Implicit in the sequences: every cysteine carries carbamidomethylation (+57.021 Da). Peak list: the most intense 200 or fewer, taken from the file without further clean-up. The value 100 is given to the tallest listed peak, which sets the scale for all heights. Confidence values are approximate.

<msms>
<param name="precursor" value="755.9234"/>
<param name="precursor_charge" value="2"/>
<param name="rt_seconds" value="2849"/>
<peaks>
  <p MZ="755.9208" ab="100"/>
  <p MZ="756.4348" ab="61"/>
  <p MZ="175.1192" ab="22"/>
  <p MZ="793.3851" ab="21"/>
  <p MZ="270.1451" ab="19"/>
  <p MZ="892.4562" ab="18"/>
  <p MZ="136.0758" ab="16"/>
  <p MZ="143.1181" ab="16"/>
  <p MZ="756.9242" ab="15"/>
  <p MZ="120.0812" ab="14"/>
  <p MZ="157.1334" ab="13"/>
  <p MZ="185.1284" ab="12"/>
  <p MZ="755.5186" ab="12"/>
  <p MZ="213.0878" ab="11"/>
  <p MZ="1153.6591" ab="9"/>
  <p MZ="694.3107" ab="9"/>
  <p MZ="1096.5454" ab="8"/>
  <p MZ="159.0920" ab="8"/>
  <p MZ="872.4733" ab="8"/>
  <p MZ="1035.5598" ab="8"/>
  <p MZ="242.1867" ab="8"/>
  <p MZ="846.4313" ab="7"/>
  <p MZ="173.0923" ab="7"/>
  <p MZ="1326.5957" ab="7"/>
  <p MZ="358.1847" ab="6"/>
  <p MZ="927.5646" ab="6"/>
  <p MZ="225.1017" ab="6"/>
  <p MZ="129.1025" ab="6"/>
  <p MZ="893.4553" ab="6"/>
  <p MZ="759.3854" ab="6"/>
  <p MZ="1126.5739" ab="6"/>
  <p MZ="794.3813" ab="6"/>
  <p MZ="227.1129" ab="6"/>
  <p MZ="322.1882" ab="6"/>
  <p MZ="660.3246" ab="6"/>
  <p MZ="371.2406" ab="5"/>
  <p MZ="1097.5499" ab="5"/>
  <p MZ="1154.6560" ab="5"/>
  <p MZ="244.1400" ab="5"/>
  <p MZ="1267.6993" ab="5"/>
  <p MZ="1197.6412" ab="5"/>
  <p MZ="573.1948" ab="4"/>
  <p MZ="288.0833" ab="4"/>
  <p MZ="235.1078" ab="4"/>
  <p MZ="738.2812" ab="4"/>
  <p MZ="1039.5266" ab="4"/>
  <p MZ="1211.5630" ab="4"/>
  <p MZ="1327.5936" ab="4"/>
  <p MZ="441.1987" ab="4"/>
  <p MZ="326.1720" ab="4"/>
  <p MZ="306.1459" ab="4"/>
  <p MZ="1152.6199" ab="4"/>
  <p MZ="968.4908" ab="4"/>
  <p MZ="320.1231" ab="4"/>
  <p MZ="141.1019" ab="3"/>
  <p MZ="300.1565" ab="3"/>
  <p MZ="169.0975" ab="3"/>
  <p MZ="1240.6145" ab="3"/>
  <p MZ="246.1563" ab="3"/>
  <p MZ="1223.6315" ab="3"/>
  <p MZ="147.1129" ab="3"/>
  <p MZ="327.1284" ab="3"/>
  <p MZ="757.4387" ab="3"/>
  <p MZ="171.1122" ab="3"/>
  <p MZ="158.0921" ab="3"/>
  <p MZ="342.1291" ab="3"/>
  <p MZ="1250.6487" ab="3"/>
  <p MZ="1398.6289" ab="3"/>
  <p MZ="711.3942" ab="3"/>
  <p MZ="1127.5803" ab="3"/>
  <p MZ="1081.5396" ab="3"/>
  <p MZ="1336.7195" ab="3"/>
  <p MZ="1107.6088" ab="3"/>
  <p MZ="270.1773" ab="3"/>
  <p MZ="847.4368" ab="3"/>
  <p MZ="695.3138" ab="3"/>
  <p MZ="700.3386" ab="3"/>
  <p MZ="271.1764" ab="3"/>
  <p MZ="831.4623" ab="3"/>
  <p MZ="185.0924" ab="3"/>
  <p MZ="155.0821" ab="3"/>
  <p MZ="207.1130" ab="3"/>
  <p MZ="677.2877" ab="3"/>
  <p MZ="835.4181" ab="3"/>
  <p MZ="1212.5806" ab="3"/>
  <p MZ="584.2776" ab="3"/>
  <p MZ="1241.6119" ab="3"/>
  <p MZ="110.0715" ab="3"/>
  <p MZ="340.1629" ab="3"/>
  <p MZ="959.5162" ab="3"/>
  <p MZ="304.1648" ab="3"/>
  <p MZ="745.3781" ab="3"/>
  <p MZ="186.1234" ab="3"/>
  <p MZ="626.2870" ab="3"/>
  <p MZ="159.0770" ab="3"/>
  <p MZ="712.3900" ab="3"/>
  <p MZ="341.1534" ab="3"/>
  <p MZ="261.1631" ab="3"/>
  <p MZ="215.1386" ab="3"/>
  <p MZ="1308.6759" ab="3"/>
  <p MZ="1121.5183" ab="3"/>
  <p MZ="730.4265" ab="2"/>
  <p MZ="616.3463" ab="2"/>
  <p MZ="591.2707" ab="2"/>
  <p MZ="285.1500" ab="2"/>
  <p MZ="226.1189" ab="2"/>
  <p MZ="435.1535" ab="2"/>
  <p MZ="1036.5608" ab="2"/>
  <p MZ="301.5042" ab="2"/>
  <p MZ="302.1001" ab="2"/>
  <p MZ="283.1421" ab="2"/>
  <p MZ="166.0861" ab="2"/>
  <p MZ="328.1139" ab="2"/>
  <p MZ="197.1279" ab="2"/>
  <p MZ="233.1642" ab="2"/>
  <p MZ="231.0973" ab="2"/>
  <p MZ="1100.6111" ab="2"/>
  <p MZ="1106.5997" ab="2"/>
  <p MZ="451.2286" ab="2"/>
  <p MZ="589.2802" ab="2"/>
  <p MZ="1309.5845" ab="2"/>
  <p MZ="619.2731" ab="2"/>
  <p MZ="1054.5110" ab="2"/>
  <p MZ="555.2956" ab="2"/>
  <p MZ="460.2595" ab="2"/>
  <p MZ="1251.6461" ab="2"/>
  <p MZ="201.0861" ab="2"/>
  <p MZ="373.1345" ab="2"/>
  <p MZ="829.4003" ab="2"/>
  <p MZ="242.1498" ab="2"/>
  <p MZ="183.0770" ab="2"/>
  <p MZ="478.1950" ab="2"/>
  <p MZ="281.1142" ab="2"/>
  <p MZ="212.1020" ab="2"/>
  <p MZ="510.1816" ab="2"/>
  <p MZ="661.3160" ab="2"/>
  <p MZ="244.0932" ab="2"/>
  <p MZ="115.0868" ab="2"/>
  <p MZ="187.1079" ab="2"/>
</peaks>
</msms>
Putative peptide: SRNPEGDIVLAALR (confidence 99%)
Modified residues: none | Molecular formula: C64H111N21O21 | Calculated mass: 1509.8263 Da | Matched intensity: 24% | Cleavages seen: 7 of 13 | Taxon: Streptomyces peucetius | Precursor neutral mass: 1509.832 Da | Residues the ladder does not order: S1-R2, P4-E5, G6-V9, L10-A11
Peak labels: y1-NH3 = 158.09, y1 = 175.12, b2-NH3 = 227.11, b2 = 244.14, y2-NH3 = 271.18, b3-NH3 = 341.15, b3 = 358.18, b5 = 584.28, precursor(2+) = 755.92, y9 = 927.56, b9 = 968.49, b11 = 1152.62, y11 = 1153.66, y11 13C = 1154.66, b12 = 1223.63, y12 = 1267.70, b13 = 1336.72
Probable co-eluting peptide: EADPDIIVANNWR, charge 2, m/z 756.88; its peaks: b2 = 201.09, y5 = 660.32, y6 = 759.39, y7 = 872.47, y10 = 1197.64

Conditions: Material from Streptomyces peucetius subsp. caesius was analysed. The digestion used trypsin. Tandem mass spectra were obtained on Q Exactive HF by means of HCD fragmentation.